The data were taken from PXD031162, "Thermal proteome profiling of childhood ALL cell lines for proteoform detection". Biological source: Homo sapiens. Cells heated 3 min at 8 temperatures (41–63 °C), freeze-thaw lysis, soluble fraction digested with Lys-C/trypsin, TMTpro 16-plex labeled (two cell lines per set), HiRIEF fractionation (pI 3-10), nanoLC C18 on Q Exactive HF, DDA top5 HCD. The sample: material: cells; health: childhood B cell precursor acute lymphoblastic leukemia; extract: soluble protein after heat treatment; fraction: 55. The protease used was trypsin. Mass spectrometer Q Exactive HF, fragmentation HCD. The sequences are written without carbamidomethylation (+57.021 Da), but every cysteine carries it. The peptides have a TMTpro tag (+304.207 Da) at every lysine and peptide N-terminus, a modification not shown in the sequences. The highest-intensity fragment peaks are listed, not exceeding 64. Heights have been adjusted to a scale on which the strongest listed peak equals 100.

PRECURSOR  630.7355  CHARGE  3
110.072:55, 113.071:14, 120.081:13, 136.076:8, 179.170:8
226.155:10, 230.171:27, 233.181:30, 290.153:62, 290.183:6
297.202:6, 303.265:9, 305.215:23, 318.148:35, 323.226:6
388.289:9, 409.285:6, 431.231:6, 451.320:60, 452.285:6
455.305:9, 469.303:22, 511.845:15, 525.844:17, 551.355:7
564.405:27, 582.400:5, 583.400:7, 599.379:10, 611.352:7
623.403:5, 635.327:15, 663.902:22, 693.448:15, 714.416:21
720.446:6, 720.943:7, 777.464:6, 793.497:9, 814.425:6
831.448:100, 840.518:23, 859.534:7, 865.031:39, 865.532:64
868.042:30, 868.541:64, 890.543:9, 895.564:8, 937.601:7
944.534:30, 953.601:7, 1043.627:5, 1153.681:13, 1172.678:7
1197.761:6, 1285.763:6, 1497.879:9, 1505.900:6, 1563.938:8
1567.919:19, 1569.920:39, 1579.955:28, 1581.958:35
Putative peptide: KGE[Methyl]IFELK
Reliability: probable
Alternative assignments: none close
Modifications: methylation on E3; Backbone bonds with an ion: 6 of 7; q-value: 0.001; Measured neutral mass: 1889.185 Da
Labelled peaks:
- y1, 451.320
- y2, 564.405
- intact tag, 305.215
- y4, 840.518
- b6++, 663.902
- b3++, 469.303
- b4++, 525.844
- y3, 693.448
- y7, 1153.681
- Imm-F, 120.081
- b5++, 599.379
- b3, 937.601
- y5, 953.601
- b7++ isotope, 720.943
- b7++, 720.446
- b5, 1197.761